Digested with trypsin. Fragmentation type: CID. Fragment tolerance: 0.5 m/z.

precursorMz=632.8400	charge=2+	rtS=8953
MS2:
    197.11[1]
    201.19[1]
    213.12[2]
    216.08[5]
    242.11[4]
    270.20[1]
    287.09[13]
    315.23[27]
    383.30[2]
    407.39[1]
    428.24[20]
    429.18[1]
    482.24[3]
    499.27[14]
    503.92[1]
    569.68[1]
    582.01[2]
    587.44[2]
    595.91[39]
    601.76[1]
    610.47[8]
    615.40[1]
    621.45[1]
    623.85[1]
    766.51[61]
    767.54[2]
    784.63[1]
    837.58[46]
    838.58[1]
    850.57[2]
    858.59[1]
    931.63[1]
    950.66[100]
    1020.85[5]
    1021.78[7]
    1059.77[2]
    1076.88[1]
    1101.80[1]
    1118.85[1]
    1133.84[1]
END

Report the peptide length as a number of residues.
Number of residues: 10.

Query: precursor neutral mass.
In daltons, 1263.665, from (m/z − 1.00728) × 2.

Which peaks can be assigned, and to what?
766.51,y6
837.58,y7
950.66,y8
1021.78,y9
315.23,b2
428.24,b3
499.27,b4
242.11,y2-H2O
482.24,b4-NH3
216.08,a1
287.09,a2
429.18,b3 isotope
767.54,y6 isotope
838.58,y7 isotope

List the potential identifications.
- [+57.0215]-WALAPFDFLK (0.85)

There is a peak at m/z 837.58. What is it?
m/z 837.58 is y7: the last 7 residues (APFDFLK), charge 1+.

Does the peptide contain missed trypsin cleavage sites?
It has none.

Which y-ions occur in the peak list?
y6, y7, y8 and y9.